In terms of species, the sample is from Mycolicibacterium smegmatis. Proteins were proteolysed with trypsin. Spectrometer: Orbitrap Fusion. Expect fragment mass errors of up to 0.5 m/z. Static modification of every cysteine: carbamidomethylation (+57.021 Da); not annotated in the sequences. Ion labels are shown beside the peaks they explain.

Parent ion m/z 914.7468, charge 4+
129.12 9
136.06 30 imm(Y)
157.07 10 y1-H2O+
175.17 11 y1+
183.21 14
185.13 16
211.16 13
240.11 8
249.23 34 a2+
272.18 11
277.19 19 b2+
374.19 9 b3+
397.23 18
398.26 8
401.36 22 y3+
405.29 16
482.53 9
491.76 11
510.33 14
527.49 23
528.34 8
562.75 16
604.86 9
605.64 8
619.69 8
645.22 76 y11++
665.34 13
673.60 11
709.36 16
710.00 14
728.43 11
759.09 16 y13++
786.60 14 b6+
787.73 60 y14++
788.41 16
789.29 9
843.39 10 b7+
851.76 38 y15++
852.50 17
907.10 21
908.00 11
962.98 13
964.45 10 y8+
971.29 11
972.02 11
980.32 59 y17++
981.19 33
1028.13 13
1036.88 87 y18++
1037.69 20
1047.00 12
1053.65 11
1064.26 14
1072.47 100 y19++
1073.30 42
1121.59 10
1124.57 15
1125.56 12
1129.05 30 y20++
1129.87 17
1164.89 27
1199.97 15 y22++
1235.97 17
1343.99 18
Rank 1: YLPIWIGQSEAAAIALEQQGVEPARPLTHDLIR [confident, 99%]
Chemical formula: C166H263N45O48; Mass error: +1.6 ppm; Species: Mycolicibacterium smegmatis; Stretches of unproven order: Y1-L2, I4-I6, Q8-A11, E17-Q18, V21-E22, P23-R25, P26-D30